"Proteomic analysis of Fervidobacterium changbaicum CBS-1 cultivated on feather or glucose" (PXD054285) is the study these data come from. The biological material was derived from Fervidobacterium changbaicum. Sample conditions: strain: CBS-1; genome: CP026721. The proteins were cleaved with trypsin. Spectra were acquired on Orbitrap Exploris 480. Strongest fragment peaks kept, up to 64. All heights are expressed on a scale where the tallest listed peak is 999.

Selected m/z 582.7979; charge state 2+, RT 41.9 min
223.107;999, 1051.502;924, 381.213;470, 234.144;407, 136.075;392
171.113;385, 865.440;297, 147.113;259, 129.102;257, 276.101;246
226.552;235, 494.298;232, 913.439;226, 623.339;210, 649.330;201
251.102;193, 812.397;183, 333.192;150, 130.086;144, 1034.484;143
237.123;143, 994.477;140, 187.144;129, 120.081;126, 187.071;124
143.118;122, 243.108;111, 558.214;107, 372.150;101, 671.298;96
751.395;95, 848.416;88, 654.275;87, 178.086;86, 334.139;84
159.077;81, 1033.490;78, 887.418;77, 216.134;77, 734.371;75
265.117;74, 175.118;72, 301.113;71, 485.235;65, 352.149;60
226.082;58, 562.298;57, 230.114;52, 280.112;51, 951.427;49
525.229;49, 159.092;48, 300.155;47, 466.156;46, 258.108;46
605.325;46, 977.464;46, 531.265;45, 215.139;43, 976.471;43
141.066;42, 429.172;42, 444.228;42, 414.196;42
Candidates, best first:
#1 IGENQEIFSK | firm, 99%
Modifications: none
Elemental formula: C51H81N13O18
Error: -0.9 ppm
Explained intensity: 60%
From protein: SLH domain-containing protein (CBS1_02230, A0ABX5QR12)
Protein positions: 703-712
Order taken from the database: none
Fragment assignments: 1051.502 [y9], 381.213 [y3], 234.144 [y2], 171.113 [b2], 865.440 [y7], 147.113 [y1], 129.102 [y1-H2O], 494.298 [y4], 913.439 [b8-H2O], 623.339 [y5], 130.086 [y1-NH3], 1034.484 [y9-NH3], 994.477 [y8], 120.081 [immonium F], 187.071 [internal GE], 143.118 [a2], 243.108 [internal NQ], 372.150 [internal ENQ], 671.298 [b6], 751.395 [y6], 848.416 [y7-NH3], 654.275 [b6-NH3], 159.077 [internal GE-CO], 1033.490 [y9-H2O], 216.134 [y2-H2O], 734.371 [y6-NH3], 301.113 [internal GEN], 485.235 [internal NQEI], 230.114 [internal QE-CO], 525.229 [b5-NH3], 300.155 [b3], 258.108 [internal QE], 605.325 [y5-H2O], 977.464 [y8-NH3], 976.471 [y8-H2O], 429.172 [internal GENQ], 414.196 [b4]